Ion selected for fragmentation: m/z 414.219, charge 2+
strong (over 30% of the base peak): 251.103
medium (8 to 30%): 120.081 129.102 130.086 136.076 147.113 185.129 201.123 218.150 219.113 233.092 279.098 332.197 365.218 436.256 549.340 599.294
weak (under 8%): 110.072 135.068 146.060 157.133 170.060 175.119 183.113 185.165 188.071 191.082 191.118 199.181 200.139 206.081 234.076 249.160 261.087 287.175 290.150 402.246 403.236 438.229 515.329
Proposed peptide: DYIAFAK
Confidence in the match: 99%
Next best: none found
Modifications: none; Molecular formula: C40H58N8O11; Calculated mass: 826.4225 Da; Share of listed intensity explained: 81%
Identified fragments: 251.103 [a2+], 136.076 [immonium Y], 436.256 [y4+], 218.150 [y2+], 549.340 [y5+], 147.113 [y1+], 120.081 [immonium F], 365.218 [y3+], 129.102 [y1-H2O+], 201.123 [y2-NH3+], 332.197 [int. IAF], 279.098 [b2+], 185.129 [int. IA], 130.086 [y1-NH3+], 219.113 [int. AF], 200.139 [y2-H2O+], 191.118 [int. AF-CO], 157.133 [int. IA-CO], 261.087 [b2-H2O+], 290.150 [int. AFA], 403.236 [int. IAFA]

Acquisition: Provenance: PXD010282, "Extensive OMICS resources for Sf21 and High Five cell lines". Organisms in this study: Spodoptera frugiperda and Trichoplusia ni. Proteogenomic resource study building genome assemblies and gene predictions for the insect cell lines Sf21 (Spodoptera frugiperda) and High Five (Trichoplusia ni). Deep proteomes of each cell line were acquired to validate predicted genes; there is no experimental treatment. Recorded for this sample: strain: Sf21; material: cells; extract: tryptic peptides, high pH reversed-phase prefractionated; method: MaxQuant Andromeda peak list, HCD FTMS. The protease used was trypsin. Peaks come from MaxQuant's processed lists, in which most multiply charged fragments are given as 1+.